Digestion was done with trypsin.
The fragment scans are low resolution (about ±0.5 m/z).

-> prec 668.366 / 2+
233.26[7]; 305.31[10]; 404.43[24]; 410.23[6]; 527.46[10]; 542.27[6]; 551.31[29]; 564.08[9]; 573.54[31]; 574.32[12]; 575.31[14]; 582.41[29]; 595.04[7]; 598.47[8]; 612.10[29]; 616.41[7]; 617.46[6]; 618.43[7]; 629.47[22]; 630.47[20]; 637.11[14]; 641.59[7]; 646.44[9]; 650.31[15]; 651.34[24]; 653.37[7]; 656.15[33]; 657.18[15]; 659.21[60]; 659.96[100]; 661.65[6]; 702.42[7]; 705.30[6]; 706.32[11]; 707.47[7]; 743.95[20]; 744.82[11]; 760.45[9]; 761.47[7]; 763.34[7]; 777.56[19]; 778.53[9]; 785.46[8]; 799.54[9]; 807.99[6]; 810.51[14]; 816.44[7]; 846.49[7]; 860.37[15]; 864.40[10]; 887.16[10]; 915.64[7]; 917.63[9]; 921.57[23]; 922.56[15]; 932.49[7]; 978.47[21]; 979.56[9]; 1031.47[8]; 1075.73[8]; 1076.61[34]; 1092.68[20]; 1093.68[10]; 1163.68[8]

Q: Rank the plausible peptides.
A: TAANGGSILFVGTK
Certainty: 0.99
Competing matches: none

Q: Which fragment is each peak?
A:
659.21 prec-H2O^2
573.54 y12-H2O^2
551.31 y5
582.41 y12^2
404.43 y4
921.57 y9
978.47 y10
1092.68 y11
777.56 y7
922.56 y9 13C
305.31 y3
1093.68 y11 13C
979.56 y10 13C
646.44 y6-H2O
778.53 y7 13C
1031.47 b11
785.46 b9
1163.68 y12
846.49 y8-H2O
932.49 b10
915.64 b10-NH3
542.27 b7-NH3

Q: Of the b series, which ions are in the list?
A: b9, b10 and b11.

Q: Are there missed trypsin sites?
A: No site was missed.

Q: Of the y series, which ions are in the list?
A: y3, y4, y5, y7, y9, y10, y11 and y12.